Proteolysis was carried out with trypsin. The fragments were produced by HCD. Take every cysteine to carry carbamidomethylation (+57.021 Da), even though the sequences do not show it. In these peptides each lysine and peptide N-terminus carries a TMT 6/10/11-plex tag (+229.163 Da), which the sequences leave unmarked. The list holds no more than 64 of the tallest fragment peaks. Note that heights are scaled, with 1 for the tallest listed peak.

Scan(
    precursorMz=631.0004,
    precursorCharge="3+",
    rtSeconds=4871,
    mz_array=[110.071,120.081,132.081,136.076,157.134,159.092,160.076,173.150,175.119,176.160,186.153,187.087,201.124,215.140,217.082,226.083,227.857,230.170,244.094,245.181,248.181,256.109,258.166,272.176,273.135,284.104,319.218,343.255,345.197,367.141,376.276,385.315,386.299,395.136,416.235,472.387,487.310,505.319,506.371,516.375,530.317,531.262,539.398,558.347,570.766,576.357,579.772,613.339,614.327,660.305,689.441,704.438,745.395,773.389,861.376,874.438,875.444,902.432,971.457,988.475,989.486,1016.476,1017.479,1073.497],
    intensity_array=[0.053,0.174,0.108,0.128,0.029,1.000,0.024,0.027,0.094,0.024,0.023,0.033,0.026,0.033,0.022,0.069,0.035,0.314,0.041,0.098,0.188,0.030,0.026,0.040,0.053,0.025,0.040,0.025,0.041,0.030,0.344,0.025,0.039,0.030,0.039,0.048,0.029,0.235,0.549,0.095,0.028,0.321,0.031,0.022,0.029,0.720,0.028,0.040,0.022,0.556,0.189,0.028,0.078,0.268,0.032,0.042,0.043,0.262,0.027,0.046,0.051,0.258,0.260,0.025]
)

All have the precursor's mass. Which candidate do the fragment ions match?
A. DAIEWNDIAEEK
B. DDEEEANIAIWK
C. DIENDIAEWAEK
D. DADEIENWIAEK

D fits best.

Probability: 99%
Peak labels:
y1	376.276
y2	505.319
y3	576.357
y4	689.441
b1	345.197
b2	416.235
b3	531.262
b4	660.305
b5	773.389
b6	902.432
b7	1016.476
y2-H2O	487.310
y3-H2O	558.347
a5	745.395
a6	874.438
a7	988.475
internal EN-H2O	226.083
internal EN	244.094
imm W	159.092
cleaved tag	230.170
a6+i	875.444
a7+i	989.486
b7+i	1017.479